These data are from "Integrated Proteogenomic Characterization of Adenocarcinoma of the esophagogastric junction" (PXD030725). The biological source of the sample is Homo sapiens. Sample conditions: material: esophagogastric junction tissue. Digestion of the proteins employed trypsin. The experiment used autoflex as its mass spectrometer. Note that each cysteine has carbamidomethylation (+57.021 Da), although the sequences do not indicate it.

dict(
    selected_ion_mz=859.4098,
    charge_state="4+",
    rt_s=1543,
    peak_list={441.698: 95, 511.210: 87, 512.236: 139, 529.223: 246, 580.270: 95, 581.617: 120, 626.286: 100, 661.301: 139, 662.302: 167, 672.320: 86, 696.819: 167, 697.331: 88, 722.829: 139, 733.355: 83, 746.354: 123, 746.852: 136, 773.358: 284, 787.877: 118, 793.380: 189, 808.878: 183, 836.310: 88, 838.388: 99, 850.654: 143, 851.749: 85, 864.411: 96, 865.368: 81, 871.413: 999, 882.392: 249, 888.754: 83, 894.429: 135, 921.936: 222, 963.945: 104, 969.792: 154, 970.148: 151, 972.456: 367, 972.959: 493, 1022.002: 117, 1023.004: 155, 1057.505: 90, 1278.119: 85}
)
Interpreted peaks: 662.302 y6, 722.829 y14^2, 773.358 y15^2 +T, 871.413 y17^2 +PV, 921.936 y18^2 +T, 972.456 y19^2 +T, 1022.002 y20^2 +V, 1057.505 y21^2 +A, 851.749 y26^3, 894.429 y27^3 +Q, 529.223 b5, 626.286 b6 +P, 882.392 b8 +QQ, 963.945 y19-NH3^2, 511.210 b5-H2O, 865.368 b8-NH3, 580.270 PQQPE internal, 972.959 y19^2 13C
Matches:
* AQEEAPQQPEAAAAVTTPVTPAGHGHPEANSNEK (0.90)
Molecular formula: C144H224N44O54; Calculated monoisotopic mass: 3433.6135 Da; Error: -1.0 ppm; Bonds covered: 12 of 33; From protein: Band 4.1-like protein 1 (EPB41L1, Q9H4G0); Position in protein: 14-47; Species: Homo sapiens; Observed mass: 3433.610 Da